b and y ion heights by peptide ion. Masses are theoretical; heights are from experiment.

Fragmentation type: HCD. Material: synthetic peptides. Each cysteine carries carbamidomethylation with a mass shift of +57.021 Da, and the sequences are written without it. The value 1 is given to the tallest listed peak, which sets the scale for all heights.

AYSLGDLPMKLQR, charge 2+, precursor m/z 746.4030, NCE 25
* 175.119:0.15 (y(1)+)
* 235.108:0.22 (b(2)+)
* 303.178:0.07 (y(2)+)
* 322.140:0.41 (b(3)+)
* 416.262:0.09 (y(3)+)
* 544.357:0.06 (y(4)+)
* 585.837:0.08 (y(10)++)
* 607.272:0.22 (b(6)+)
* 629.353:0.32 (y(11)++)
* 720.356:0.17 (b(7)+)
* 772.450:1.00 (y(6)+)
* 885.534:0.33 (y(7)+)
* 1000.561:0.08 (y(8)+)
* 1057.582:0.39 (y(9)+)

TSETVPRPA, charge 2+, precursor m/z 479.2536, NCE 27
* 187.108:0.05 (y(2)+)
* 189.087:0.21 (b(2)+)
* 220.634:0.06 (y(4)++)
* 318.130:0.09 (b(3)+)
* 385.214:0.04 (y(7)++)
* 419.177:0.13 (b(4)+)
* 440.262:1.00 (y(4)+)
* 539.330:0.43 (y(5)+)
* 640.378:0.48 (y(6)+)
* 769.420:0.41 (y(7)+)
* 856.452:0.07 (y(8)+)

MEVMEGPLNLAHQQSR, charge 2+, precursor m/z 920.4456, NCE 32
* 175.119:0.12 (y(1)+)
* 261.090:0.92 (b(2)+)
* 262.151:0.11 (y(2)+)
* 360.159:0.80 (b(3)+)
* 390.210:0.14 (y(3)+)
* 477.249:0.02 (y(8)++)
* 491.199:0.07 (b(4)+)
* 518.268:0.29 (y(4)+)
* 582.318:0.19 (y(10)++)
* 610.828:0.51 (y(11)++)
* 655.327:0.46 (y(5)+)
* 675.350:0.22 (y(12)++)
* 726.364:0.46 (y(6)+)
* 740.870:0.34 (y(13)++)
* 790.404:0.24 (y(14)++)
* 839.448:0.27 (y(7)+)
* 854.925:0.03 (y(15)++)
* 953.491:0.35 (y(8)+)
* 1066.575:0.07 (y(9)+)
* 1114.527:0.03 (b(10)+)
* 1163.628:0.63 (y(10)+)
* 1220.649:1.00 (y(11)+)
* 1322.623:0.02 (b(12)+)
* 1349.692:0.45 (y(12)+)
* 1480.733:0.28 (y(13)+)
* 1579.801:0.03 (y(14)+)